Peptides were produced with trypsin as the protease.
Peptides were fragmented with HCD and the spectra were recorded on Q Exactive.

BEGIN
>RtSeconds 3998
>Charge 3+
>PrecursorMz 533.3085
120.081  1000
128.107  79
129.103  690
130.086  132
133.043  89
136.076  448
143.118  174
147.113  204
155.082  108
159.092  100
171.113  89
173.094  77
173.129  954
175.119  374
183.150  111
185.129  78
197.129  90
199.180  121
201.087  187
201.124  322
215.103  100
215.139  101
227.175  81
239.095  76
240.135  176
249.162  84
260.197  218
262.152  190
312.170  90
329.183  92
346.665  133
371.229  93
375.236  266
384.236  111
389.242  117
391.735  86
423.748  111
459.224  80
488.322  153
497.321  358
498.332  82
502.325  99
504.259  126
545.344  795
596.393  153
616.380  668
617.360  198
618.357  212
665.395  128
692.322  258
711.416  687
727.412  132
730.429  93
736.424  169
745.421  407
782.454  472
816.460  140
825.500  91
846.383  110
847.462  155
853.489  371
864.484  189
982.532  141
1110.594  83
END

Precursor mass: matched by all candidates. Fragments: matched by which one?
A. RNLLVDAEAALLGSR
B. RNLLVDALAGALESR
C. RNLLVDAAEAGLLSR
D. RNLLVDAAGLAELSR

RNLLVDAAEAGLLSR, candidate C.

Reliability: secure, 99%
Ions assigned: 143.118 is int. GL-CO, 171.113 is int. GL, 173.094 is int. AE-CO, 173.129 is int. LS-CO, 175.119 is y1, 199.180 is int. LL-CO, 201.087 is int. AE, 201.124 is int. LS, 215.103 is int. VD, 227.175 is int. LL, 249.162 is b4^2, 262.152 is y2, 371.229 is int. GLLS, 375.236 is y3, 384.236 is b3, 391.735 is b7^2, 488.322 is y4, 497.321 is b4, 545.344 is y5, 596.393 is b5, 616.380 is y6, 711.416 is b6, 727.412 is y7-H2O, 745.421 is y7, 782.454 is b7, 816.460 is y8, 825.500 is a8, 853.489 is b8, 982.532 is b9, 1110.594 is b11